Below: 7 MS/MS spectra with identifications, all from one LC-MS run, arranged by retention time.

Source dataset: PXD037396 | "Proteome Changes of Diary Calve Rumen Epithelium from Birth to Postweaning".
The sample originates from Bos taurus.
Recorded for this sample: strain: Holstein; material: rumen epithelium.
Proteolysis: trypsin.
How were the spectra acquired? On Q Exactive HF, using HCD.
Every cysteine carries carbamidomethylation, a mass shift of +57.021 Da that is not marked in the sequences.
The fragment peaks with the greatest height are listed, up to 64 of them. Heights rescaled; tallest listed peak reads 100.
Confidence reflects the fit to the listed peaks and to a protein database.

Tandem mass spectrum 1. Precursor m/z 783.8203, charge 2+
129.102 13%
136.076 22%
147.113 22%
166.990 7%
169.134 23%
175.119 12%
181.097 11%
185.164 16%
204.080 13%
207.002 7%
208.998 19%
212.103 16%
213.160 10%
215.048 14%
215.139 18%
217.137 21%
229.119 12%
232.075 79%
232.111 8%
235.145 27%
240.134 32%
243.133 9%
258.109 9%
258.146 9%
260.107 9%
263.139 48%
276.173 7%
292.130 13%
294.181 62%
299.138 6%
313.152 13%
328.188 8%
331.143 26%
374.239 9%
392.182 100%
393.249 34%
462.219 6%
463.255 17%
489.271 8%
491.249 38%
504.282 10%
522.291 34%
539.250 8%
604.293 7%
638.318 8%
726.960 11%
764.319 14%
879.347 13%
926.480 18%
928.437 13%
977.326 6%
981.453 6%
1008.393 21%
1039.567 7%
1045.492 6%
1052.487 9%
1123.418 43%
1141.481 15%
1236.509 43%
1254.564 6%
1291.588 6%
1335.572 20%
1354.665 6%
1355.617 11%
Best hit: ACVLDEDCDDNLK [near certain, 99%]
Modifications: only the fixed ones; Taxon: Bos taurus; Observed mass: 1565.626 Da
Identified fragments:
129.102 13% = y1-H2O
136.076 22% = n/a
147.113 22% = y1
166.990 7% = n/a
169.134 23% = n/a
175.119 12% = n/a
181.097 11% = n/a
185.164 16% = n/a
204.080 13% = a2
207.002 7% = n/a
208.998 19% = n/a
212.103 16% = n/a
213.160 10% = n/a
215.048 14% = n/a
215.139 18% = n/a
217.137 21% = n/a
229.119 12% = n/a
232.075 79% = b2
232.111 8% = n/a
235.145 27% = n/a
240.134 32% = n/a
243.133 9% = n/a
258.109 9% = n/a
258.146 9% = n/a
260.107 9% = n/a
263.139 48% = n/a
276.173 7% = n/a
292.130 13% = n/a
294.181 62% = n/a
299.138 6% = n/a
313.152 13% = n/a
328.188 8% = int VLD
331.143 26% = b3
374.239 9% = y3
392.182 100% = n/a
393.249 34% = n/a
462.219 6% = n/a
463.255 17% = n/a
489.271 8% = y4
491.249 38% = n/a
504.282 10% = n/a
522.291 34% = n/a
539.250 8% = n/a
604.293 7% = y5
638.318 8% = n/a
726.960 11% = n/a
764.319 14% = y6
879.347 13% = y7
926.480 18% = n/a
928.437 13% = n/a
977.326 6% = n/a
981.453 6% = n/a
1008.393 21% = y8
1039.567 7% = n/a
1045.492 6% = n/a
1052.487 9% = n/a
1123.418 43% = y9
1141.481 15% = n/a
1236.509 43% = y10
1254.564 6% = n/a
1291.588 6% = n/a
1335.572 20% = y11
1354.665 6% = n/a
1355.617 11% = n/a

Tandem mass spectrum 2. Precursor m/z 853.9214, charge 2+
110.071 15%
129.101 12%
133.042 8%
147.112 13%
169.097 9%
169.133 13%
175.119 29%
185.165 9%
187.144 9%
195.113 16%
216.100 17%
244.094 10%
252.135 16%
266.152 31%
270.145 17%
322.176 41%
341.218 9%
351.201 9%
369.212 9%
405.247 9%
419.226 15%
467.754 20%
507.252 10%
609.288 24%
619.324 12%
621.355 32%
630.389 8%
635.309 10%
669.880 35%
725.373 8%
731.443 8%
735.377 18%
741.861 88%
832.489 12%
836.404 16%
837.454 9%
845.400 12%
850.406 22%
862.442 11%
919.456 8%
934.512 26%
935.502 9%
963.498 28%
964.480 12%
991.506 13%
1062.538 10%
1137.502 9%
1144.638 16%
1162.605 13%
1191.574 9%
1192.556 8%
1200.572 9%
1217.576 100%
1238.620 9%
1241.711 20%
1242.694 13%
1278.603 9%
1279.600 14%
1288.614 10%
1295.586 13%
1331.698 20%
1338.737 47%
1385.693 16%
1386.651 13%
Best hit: [Gln->pyro-Glu]-QLPPAPEEQVQSTSGR [near certain, 99%]
Modifications: cyclisation to pyroglutamate on the N-terminus; Taxon: Bos taurus; Observed mass: 1705.828 Da
Identified fragments:
110.071 15% = n/a
129.101 12% = n/a
133.042 8% = n/a
147.112 13% = n/a
169.097 9% = n/a
169.133 13% = n/a
175.119 29% = y1
185.165 9% = n/a
187.144 9% = n/a
195.113 16% = n/a
216.100 17% = n/a
244.094 10% = n/a
252.135 16% = n/a
266.152 31% = int PPA
270.145 17% = n/a
322.176 41% = b3
341.218 9% = n/a
351.201 9% = n/a
369.212 9% = n/a
405.247 9% = n/a
419.226 15% = b4
467.754 20% = n/a
507.252 10% = y5
609.288 24% = y11++
619.324 12% = n/a
621.355 32% = n/a
630.389 8% = n/a
635.309 10% = y6
669.880 35% = n/a
725.373 8% = n/a
731.443 8% = n/a
735.377 18% = n/a
741.861 88% = y14++
832.489 12% = n/a
836.404 16% = n/a
837.454 9% = n/a
845.400 12% = b8
850.406 22% = n/a
862.442 11% = y8
919.456 8% = n/a
934.512 26% = n/a
935.502 9% = n/a
963.498 28% = n/a
964.480 12% = n/a
991.506 13% = n/a
1062.538 10% = n/a
1137.502 9% = n/a
1144.638 16% = n/a
1162.605 13% = n/a
1191.574 9% = n/a
1192.556 8% = n/a
1200.572 9% = b11
1217.576 100% = y11
1238.620 9% = n/a
1241.711 20% = n/a
1242.694 13% = n/a
1278.603 9% = n/a
1279.600 14% = n/a
1288.614 10% = y12
1295.586 13% = n/a
1331.698 20% = n/a
1338.737 47% = n/a
1385.693 16% = n/a
1386.651 13% = n/a

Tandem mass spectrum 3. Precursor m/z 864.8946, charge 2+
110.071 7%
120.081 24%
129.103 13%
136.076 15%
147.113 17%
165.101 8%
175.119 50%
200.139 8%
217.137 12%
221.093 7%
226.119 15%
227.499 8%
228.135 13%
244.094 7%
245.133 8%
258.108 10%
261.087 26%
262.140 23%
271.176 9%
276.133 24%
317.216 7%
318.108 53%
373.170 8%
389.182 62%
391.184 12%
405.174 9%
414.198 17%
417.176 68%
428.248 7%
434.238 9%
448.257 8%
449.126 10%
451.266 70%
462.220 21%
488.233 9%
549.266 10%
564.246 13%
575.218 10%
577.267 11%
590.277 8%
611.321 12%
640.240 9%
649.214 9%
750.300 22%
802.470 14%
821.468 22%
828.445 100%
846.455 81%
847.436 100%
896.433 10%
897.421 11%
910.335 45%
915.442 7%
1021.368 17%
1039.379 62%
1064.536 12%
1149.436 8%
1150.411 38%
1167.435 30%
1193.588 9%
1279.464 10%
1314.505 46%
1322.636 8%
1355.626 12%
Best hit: YGGEEEDQPIYMAVK [very likely, 90%]
Modifications: none; Taxon: Bos taurus; Observed mass: 1727.775 Da
Identified fragments:
110.071 7% = n/a
120.081 24% = n/a
129.103 13% = y1-H2O
136.076 15% = immonium Y
147.113 17% = y1
165.101 8% = n/a
175.119 50% = n/a
200.139 8% = n/a
217.137 12% = n/a
221.093 7% = b2
226.119 15% = n/a
227.499 8% = n/a
228.135 13% = n/a
244.094 7% = n/a
245.133 8% = n/a
258.108 10% = n/a
261.087 26% = n/a
262.140 23% = n/a
271.176 9% = n/a
276.133 24% = n/a
317.216 7% = y3
318.108 53% = n/a
373.170 8% = n/a
389.182 62% = n/a
391.184 12% = n/a
405.174 9% = n/a
414.198 17% = n/a
417.176 68% = n/a
428.248 7% = n/a
434.238 9% = n/a
448.257 8% = y4
449.126 10% = n/a
451.266 70% = n/a
462.220 21% = n/a
488.233 9% = n/a
549.266 10% = n/a
564.246 13% = n/a
575.218 10% = n/a
577.267 11% = n/a
590.277 8% = n/a
611.321 12% = y5
640.240 9% = n/a
649.214 9% = n/a
750.300 22% = n/a
802.470 14% = n/a
821.468 22% = y7
828.445 100% = n/a
846.455 81% = n/a
847.436 100% = n/a
896.433 10% = n/a
897.421 11% = n/a
910.335 45% = n/a
915.442 7% = n/a
1021.368 17% = n/a
1039.379 62% = n/a
1064.536 12% = y9
1149.436 8% = n/a
1150.411 38% = n/a
1167.435 30% = n/a
1193.588 9% = y10
1279.464 10% = n/a
1314.505 46% = n/a
1322.636 8% = y11
1355.626 12% = n/a

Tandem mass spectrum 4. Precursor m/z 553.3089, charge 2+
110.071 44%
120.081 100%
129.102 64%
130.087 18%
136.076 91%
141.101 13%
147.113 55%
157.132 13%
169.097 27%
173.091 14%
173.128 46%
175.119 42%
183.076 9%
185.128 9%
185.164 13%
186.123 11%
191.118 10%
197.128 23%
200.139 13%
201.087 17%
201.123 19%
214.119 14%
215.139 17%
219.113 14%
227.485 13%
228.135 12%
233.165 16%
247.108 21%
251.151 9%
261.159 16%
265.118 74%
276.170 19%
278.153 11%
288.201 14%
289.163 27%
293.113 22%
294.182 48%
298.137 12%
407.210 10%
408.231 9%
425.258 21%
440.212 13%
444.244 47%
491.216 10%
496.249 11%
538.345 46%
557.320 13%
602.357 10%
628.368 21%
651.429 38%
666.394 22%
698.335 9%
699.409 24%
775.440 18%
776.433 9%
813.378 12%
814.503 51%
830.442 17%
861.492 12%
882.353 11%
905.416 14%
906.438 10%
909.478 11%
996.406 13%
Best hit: FKMPDINIK [near certain, 98%]
Modifications: none; Taxon: Bos taurus; Observed mass: 1104.603 Da
Identified fragments:
110.071 44% = n/a
120.081 100% = immonium F
129.102 64% = y1-H2O
130.087 18% = y1-NH3
136.076 91% = n/a
141.101 13% = n/a
147.113 55% = y1
157.132 13% = n/a
169.097 27% = n/a
173.091 14% = n/a
173.128 46% = n/a
175.119 42% = n/a
183.076 9% = n/a
185.128 9% = n/a
185.164 13% = n/a
186.123 11% = n/a
191.118 10% = n/a
197.128 23% = n/a
200.139 13% = n/a
201.087 17% = n/a
201.123 19% = n/a
214.119 14% = n/a
215.139 17% = n/a
219.113 14% = n/a
227.485 13% = n/a
228.135 12% = n/a
233.165 16% = n/a
247.108 21% = n/a
251.151 9% = n/a
261.159 16% = n/a
265.118 74% = n/a
276.170 19% = b2
278.153 11% = n/a
288.201 14% = n/a
289.163 27% = n/a
293.113 22% = n/a
294.182 48% = n/a
298.137 12% = n/a
407.210 10% = b3
408.231 9% = n/a
425.258 21% = n/a
440.212 13% = n/a
444.244 47% = n/a
491.216 10% = n/a
496.249 11% = n/a
538.345 46% = n/a
557.320 13% = n/a
602.357 10% = y5
628.368 21% = n/a
651.429 38% = n/a
666.394 22% = n/a
698.335 9% = n/a
699.409 24% = y6
775.440 18% = n/a
776.433 9% = n/a
813.378 12% = n/a
814.503 51% = n/a
830.442 17% = y7
861.492 12% = n/a
882.353 11% = n/a
905.416 14% = n/a
906.438 10% = n/a
909.478 11% = n/a
996.406 13% = n/a

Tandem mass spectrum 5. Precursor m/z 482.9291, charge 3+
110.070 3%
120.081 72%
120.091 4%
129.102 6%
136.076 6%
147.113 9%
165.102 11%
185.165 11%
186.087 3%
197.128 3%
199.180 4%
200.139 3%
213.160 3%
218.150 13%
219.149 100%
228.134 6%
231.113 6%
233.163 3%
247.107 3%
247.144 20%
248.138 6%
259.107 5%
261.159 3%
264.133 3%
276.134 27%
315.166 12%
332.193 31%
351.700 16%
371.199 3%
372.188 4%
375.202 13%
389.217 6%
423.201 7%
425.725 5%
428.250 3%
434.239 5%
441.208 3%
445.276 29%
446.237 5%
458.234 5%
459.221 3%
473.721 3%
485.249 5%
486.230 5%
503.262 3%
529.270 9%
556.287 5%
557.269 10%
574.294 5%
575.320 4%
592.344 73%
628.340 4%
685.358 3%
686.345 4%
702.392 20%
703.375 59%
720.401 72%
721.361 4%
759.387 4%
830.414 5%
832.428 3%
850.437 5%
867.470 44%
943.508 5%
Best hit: VIQYLAMVASSHK [very likely, 90%]
Modifications: none; Observed mass: 1445.765 Da
Identified fragments:
110.070 3% = immonium H
120.081 72% = n/a
120.091 4% = n/a
129.102 6% = y1-H2O
136.076 6% = immonium Y
147.113 9% = y1
165.102 11% = n/a
185.165 11% = a2
186.087 3% = n/a
197.128 3% = n/a
199.180 4% = n/a
200.139 3% = n/a
213.160 3% = b2
218.150 13% = n/a
219.149 100% = n/a
228.134 6% = n/a
231.113 6% = n/a
233.163 3% = n/a
247.107 3% = n/a
247.144 20% = n/a
248.138 6% = n/a
259.107 5% = n/a
261.159 3% = n/a
264.133 3% = n/a
276.134 27% = n/a
315.166 12% = n/a
332.193 31% = n/a
351.700 16% = n/a
371.199 3% = y3
372.188 4% = n/a
375.202 13% = n/a
389.217 6% = n/a
423.201 7% = n/a
425.725 5% = n/a
428.250 3% = n/a
434.239 5% = n/a
441.208 3% = y4-NH3
445.276 29% = n/a
446.237 5% = n/a
458.234 5% = y4
459.221 3% = n/a
473.721 3% = n/a
485.249 5% = n/a
486.230 5% = n/a
503.262 3% = n/a
529.270 9% = y5
556.287 5% = n/a
557.269 10% = n/a
574.294 5% = n/a
575.320 4% = n/a
592.344 73% = n/a
628.340 4% = y6
685.358 3% = n/a
686.345 4% = n/a
702.392 20% = n/a
703.375 59% = n/a
720.401 72% = n/a
721.361 4% = n/a
759.387 4% = y7
830.414 5% = y8
832.428 3% = n/a
850.437 5% = n/a
867.470 44% = n/a
943.508 5% = y9
Apparently also in the isolation window: VFQFLNAK/2 at m/z 483.78, with 218.150 = y2; 247.144 = b2; 332.193 = y3; 375.202 = b3; 445.276 = y4; 592.344 = y5; 720.401 = y6; 867.470 = y7

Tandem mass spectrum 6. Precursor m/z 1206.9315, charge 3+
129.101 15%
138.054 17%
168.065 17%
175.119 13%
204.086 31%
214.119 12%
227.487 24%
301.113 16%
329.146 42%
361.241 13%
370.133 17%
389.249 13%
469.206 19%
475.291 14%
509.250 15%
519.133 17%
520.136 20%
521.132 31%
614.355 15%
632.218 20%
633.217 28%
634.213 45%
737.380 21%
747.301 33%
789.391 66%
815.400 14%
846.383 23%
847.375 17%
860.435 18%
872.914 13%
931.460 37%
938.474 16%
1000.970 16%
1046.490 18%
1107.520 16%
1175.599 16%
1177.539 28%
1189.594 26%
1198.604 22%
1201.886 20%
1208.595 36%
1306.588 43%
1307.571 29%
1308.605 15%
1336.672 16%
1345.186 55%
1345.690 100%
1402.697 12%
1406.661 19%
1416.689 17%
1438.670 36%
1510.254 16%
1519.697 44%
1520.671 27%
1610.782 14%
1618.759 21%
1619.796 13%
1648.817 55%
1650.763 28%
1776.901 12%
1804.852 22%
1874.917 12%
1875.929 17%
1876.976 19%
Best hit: VNDASINTDPAATASTVDVKPLPSTAETDFDNLTK [very likely, 90%]
Modifications: none; Taxon: Bos taurus; Observed mass: 3617.773 Da
Identified fragments:
129.101 15% = y1-H2O
138.054 17% = n/a
168.065 17% = n/a
175.119 13% = n/a
204.086 31% = n/a
214.119 12% = b2
227.487 24% = n/a
301.113 16% = int NDA
329.146 42% = b3
361.241 13% = y3
370.133 17% = n/a
389.249 13% = n/a
469.206 19% = b5-H2O
475.291 14% = y4
509.250 15% = n/a
519.133 17% = n/a
520.136 20% = n/a
521.132 31% = n/a
614.355 15% = n/a
632.218 20% = n/a
633.217 28% = n/a
634.213 45% = n/a
737.380 21% = y6
747.301 33% = n/a
789.391 66% = n/a
815.400 14% = b8
846.383 23% = n/a
847.375 17% = n/a
860.435 18% = n/a
872.914 13% = n/a
931.460 37% = n/a
938.474 16% = y17++
1000.970 16% = n/a
1046.490 18% = n/a
1107.520 16% = n/a
1175.599 16% = n/a
1177.539 28% = n/a
1189.594 26% = n/a
1198.604 22% = n/a
1201.886 20% = n/a
1208.595 36% = n/a
1306.588 43% = n/a
1307.571 29% = n/a
1308.605 15% = n/a
1336.672 16% = y26-NH3++
1345.186 55% = y26++
1345.690 100% = y26++ isotope
1402.697 12% = y27++
1406.661 19% = n/a
1416.689 17% = n/a
1438.670 36% = y13
1510.254 16% = y29++
1519.697 44% = n/a
1520.671 27% = n/a
1610.782 14% = b17-H2O
1618.759 21% = n/a
1619.796 13% = n/a
1648.817 55% = y15
1650.763 28% = n/a
1776.901 12% = y16
1804.852 22% = n/a
1874.917 12% = n/a
1875.929 17% = n/a
1876.976 19% = n/a

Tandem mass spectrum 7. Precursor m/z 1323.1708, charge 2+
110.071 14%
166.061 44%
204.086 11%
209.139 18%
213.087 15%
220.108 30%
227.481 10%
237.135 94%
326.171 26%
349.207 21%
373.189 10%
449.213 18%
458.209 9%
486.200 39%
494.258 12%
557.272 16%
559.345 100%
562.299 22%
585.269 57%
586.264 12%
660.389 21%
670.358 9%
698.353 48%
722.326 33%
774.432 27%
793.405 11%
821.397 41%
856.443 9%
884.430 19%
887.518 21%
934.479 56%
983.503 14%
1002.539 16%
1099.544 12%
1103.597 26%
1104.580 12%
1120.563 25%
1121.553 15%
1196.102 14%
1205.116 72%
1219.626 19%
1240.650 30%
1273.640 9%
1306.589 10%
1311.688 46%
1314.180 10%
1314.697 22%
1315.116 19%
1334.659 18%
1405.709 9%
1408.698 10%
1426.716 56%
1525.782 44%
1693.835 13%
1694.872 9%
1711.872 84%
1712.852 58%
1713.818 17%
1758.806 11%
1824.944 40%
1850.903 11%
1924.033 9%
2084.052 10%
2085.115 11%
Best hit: VHPDLCVIWVDAHTDINTPLTTK [near certain, 99%]
Modifications: only the fixed ones; Taxon: Bos taurus; Observed mass: 2644.327 Da
Identified fragments:
110.071 14% = immonium H
166.061 44% = n/a
204.086 11% = n/a
209.139 18% = a2
213.087 15% = int PD
220.108 30% = n/a
227.481 10% = n/a
237.135 94% = b2
326.171 26% = int PDL
349.207 21% = y3
373.189 10% = int LCV
449.213 18% = b4
458.209 9% = n/a
486.200 39% = int PDLC
494.258 12% = n/a
557.272 16% = n/a
559.345 100% = y5
562.299 22% = b5
585.269 57% = int PDLCV
586.264 12% = n/a
660.389 21% = y6
670.358 9% = n/a
698.353 48% = int PDLCVI
722.326 33% = b6
774.432 27% = y7
793.405 11% = a7
821.397 41% = b7
856.443 9% = y15++
884.430 19% = n/a
887.518 21% = y8
934.479 56% = b8
983.503 14% = n/a
1002.539 16% = y9
1099.544 12% = n/a
1103.597 26% = y10
1104.580 12% = n/a
1120.563 25% = b9
1121.553 15% = n/a
1196.102 14% = y21-H2O++
1205.116 72% = y21++
1219.626 19% = b10
1240.650 30% = y11
1273.640 9% = y22++
1306.589 10% = n/a
1311.688 46% = y12
1314.180 10% = parent-H2O++
1314.697 22% = n/a
1315.116 19% = n/a
1334.659 18% = b11
1405.709 9% = n/a
1408.698 10% = y13-H2O
1426.716 56% = y13
1525.782 44% = y14
1693.835 13% = y15-H2O
1694.872 9% = n/a
1711.872 84% = y15
1712.852 58% = n/a
1713.818 17% = n/a
1758.806 11% = b15
1824.944 40% = y16
1850.903 11% = n/a
1924.033 9% = y17
2084.052 10% = y18
2085.115 11% = n/a